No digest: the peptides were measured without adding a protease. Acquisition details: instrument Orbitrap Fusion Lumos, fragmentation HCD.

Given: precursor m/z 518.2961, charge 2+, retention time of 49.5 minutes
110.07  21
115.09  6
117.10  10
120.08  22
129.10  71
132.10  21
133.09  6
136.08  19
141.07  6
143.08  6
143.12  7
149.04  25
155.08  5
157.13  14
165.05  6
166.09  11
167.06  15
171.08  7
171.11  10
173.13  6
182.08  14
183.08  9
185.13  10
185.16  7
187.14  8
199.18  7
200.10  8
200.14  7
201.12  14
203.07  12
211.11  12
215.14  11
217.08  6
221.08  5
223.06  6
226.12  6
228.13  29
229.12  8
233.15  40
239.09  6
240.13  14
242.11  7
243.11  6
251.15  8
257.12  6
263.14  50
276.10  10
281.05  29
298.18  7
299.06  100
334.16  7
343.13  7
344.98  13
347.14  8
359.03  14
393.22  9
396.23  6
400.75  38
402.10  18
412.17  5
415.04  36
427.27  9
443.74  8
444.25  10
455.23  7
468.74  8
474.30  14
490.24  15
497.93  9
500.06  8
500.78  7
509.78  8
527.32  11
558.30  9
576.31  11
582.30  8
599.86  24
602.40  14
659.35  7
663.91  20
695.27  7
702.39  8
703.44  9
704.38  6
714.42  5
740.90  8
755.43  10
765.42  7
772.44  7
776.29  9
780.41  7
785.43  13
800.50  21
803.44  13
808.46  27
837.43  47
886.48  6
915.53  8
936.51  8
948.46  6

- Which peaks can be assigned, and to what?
  233.15	y2
228.13	b2
808.46	y8
120.08	F immonium
132.10	y1
803.44	b8
785.43	b8-H2O
211.11	b2-NH3
215.14	y2-H2O
444.25	y5-H2O
427.27	b4
393.22	b8-H2O(2+)
443.74	b9-H2O(2+)
509.78	precursor-NH3(2+)
936.51	y9
702.39	b7
200.14	a2
886.48	b9-H2O

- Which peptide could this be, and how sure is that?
  VQKAFAGTTL
Assignment confidence: high

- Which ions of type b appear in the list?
  b2, b4, b7 and b8.

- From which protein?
  Apolipoprotein L6 (APOL6, Q9BWW8), residues 218 to 227.